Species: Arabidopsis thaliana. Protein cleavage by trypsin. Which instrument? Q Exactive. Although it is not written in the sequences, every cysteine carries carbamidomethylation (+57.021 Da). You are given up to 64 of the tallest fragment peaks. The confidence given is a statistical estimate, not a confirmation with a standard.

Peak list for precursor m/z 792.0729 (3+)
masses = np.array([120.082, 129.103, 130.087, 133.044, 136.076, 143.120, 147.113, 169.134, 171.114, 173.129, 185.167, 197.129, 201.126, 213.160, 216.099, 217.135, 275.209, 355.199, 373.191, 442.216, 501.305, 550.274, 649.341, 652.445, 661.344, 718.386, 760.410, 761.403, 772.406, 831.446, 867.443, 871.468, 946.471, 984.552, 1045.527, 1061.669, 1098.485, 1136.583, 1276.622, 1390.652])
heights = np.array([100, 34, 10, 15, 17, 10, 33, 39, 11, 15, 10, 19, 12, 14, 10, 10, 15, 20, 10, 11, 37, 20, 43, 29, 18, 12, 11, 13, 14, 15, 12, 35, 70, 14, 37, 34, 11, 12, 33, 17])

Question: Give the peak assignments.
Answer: 147.113 = y1 +K, 275.209 = y2 +K, 501.305 = y4 +PE, 661.344 = y5 +C, 760.410 = y6 +V, 831.446 = y7 +A, 946.471 = y8 +D, 1045.527 = y9 +V, 1390.652 = y12 +GCQ, 197.129 = b2 +VP, 871.468 = b8, 984.552 = b9 +L, 129.103 = y1-H2O, 130.087 = y1-NH3, 169.134 = a2, 143.120 = int LG-CO, 171.114 = int LG, 173.129 = int SL-CO, 201.126 = int SL, 216.099 = int QS, 355.199 = int PEK, 373.191 = int PFQ, 120.082 = imm(F), 133.044 = imm(C(cam))

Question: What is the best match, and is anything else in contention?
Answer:
#1 VPFQSLQALGCQVDAVCPEKK [0.99]

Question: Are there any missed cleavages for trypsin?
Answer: 1: after K20.